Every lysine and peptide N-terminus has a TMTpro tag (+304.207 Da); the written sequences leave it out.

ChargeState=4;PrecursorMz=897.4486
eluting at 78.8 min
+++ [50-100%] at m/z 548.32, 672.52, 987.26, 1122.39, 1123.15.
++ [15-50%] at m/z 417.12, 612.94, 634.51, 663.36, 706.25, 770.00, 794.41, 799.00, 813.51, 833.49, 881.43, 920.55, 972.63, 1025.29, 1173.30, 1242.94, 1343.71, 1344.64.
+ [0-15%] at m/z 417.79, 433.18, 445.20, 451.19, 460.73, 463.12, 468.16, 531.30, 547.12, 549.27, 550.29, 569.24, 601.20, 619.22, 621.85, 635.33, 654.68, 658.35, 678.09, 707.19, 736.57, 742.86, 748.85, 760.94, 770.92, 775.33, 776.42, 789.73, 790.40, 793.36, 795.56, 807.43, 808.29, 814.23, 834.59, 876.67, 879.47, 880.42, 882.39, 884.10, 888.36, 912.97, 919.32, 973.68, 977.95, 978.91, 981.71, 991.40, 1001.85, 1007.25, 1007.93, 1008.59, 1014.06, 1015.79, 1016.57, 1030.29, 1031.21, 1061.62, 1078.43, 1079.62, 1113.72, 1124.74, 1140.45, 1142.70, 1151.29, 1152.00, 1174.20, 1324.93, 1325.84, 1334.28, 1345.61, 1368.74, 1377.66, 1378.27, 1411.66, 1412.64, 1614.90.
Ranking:
1. YTPQSPTYTPSSPSYSPSSPSYSPTSPK, probability 99%
PTMs: only the fixed ones; Elemental formula: C149[13C]14H242N32[15N]4O54; Measured neutral mass: 3585.765 Da
Fragment assignments:
ion	m/z
y6++	460.73
b1	468.16
y2-NH3	531.30
y2	548.32
y2 M+1	549.27
b2	569.24
y9++	634.51
b9++	672.52
y10++	678.09
y4	736.57
y12++	770.00
b4	794.41
b4 M+1	795.56
y13++	813.51
y5	833.49
y5 M+1	834.59
b5	881.43
b5 M+1	882.39
y6	920.55
b15-H2O++	972.63
b15++	981.71
y16++	987.26
b16++	1025.29
b7-H2O	1061.62
b7	1079.62
y19-H2O++	1113.72
y19++	1122.39
y20++	1173.30
b22++	1334.28
b9	1343.71
b9 M+1	1344.64
b23++	1377.66
b12	1614.90

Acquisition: Species sampled: Mus musculus. The sample: strain: E14 embryonic stem cells, DPY30-mAID; material: cells; extract: immunoprecipitate; mixed conditions: vehicle (DMSO) 0 h and auxin 8 h; anti-RNA polymerase II and IgG control pull-downs. The enzyme used for digestion was trypsin. Spectra were recorded on Orbitrap Fusion Lumos using CID fragmentation. The fragment scans are low resolution (about ±0.5 m/z).